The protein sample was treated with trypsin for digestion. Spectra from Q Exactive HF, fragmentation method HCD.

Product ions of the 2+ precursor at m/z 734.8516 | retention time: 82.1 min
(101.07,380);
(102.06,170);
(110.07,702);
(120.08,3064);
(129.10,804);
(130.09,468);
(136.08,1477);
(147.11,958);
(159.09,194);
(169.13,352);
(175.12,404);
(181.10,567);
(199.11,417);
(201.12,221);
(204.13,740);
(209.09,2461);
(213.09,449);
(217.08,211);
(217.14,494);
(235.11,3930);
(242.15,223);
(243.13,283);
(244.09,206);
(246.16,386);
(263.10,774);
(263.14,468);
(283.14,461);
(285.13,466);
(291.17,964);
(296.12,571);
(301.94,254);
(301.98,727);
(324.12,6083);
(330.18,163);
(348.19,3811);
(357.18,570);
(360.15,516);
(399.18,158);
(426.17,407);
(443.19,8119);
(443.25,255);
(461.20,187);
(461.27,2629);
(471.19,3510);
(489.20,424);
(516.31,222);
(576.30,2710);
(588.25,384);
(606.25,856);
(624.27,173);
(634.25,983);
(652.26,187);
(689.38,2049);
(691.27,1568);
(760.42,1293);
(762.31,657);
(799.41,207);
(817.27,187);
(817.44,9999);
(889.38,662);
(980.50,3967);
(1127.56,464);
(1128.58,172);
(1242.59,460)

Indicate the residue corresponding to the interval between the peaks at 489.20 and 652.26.
Delta = 163.06; match: tyrosine (Y) (residue mass 163.06).

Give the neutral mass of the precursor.
A neutral mass of 1467.689 Da follows from (m/z − 1.00728) × 2.

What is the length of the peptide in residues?
A total of 14 residues.

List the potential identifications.
* EPDFYGAIDIGSGK [0.99]

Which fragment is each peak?
102.06 -> a(1); 120.08 -> immonium F; 129.10 -> y(1)-18; 130.09 -> y(1)-17; 136.08 -> immonium Y; 147.11 -> y(1); 199.11 -> a(2); 204.13 -> y(2); 209.09 -> b(2)-18; 213.09 -> PD internal; 235.11 -> DF-28 internal; 242.15 -> GAI internal; 263.10 -> DF internal; 291.17 -> y(3); 324.12 -> b(3)-18; 330.18 -> y(4)-18; 348.19 -> y(4); 357.18 -> GAID internal; 426.17 -> DFY internal; 461.20 -> a(4); 461.27 -> y(5); 471.19 -> b(4)-18; 489.20 -> b(4); 576.30 -> y(6); 624.27 -> a(5); 634.25 -> b(5)-18; 652.26 -> b(5); 689.38 -> y(7); 691.27 -> b(6)-18; 760.42 -> y(8); 762.31 -> b(7)-18; 817.44 -> y(9); 980.50 -> y(10); 1242.59 -> y(12)

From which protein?
Xaa-Pro dipeptidase (AT9943_LOCUS17037, A0A7G2F8D6), residues 73 to 86 (shared; other genes: 4).